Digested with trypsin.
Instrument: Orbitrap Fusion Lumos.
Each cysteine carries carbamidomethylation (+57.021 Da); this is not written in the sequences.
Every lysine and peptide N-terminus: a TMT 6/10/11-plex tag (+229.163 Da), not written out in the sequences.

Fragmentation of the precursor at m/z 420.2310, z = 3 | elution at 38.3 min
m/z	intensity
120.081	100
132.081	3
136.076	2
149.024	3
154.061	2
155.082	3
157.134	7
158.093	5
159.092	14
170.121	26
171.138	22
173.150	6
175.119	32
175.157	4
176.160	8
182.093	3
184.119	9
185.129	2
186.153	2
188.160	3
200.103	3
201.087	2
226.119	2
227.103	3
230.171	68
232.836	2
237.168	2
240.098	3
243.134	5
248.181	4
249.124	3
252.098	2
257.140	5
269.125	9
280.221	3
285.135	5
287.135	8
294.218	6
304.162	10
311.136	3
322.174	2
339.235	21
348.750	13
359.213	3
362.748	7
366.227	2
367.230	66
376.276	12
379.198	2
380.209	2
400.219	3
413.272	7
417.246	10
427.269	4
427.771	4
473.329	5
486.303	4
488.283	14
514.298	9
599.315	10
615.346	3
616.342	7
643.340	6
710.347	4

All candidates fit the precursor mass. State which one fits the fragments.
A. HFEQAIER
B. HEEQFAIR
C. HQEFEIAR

A, i.e. HFEQAIER. Totals of matched b and y ions: 10 for A, 3 for B and 4 for C.

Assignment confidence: 99%
Annotated peaks: 120.081 is Imm-F, 157.134 is internal-AI-CO, 158.093 is y_1-NH3, 175.119 is y_1, 184.119 is b_1(2+), 185.129 is internal-AI, 200.103 is internal-QA, 230.171 is whole tag, 243.134 is internal-IE, 287.135 is y_2-NH3, 304.162 is y_2, 322.174 is b_3(2+), 339.235 is a_1, 367.230 is b_1, 400.219 is y_3-NH3, 417.246 is y_3, 486.303 is a_2, 488.283 is y_4, 514.298 is b_2, 599.315 is y_5-NH3, 615.346 is a_3, 616.342 is y_5, 643.340 is b_3